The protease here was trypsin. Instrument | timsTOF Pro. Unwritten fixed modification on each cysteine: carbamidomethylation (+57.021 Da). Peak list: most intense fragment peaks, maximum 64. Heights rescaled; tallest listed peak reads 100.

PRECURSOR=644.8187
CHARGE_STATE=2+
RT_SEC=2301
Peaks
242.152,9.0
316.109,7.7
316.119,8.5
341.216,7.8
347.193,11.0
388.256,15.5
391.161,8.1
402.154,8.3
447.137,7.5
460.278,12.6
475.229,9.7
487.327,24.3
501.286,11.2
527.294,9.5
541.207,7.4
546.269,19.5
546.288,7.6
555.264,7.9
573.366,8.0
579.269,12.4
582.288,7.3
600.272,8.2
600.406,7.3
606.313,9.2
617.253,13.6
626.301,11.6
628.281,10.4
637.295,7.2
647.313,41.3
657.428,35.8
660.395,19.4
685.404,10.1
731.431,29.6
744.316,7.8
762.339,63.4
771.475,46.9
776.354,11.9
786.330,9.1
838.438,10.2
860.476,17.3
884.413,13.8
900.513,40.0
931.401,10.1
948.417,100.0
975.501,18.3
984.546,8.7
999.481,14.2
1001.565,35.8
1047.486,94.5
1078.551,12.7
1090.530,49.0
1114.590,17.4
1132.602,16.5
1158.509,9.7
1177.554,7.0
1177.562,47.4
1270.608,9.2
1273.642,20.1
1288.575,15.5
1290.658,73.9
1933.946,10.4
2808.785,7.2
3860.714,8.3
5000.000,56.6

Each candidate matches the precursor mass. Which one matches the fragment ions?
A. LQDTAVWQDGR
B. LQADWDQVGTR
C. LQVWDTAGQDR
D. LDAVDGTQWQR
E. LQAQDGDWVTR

LQVWDTAGQDR, option C. b and y ion matches: 3 for A, 2 for B, 10 for C, 0 for D and 2 for E.

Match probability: 99%
Ion assignments:
b2: 242.152
b3: 341.216
y4: 475.229
b4: 527.294
y5: 546.269
y10-H2O²⁺: 579.269
y6: 647.313
y7-H2O: 744.316
y7: 762.339
y8-NH3: 931.401
y8: 948.417
b9: 999.481
y9: 1047.486
y10-NH3: 1158.509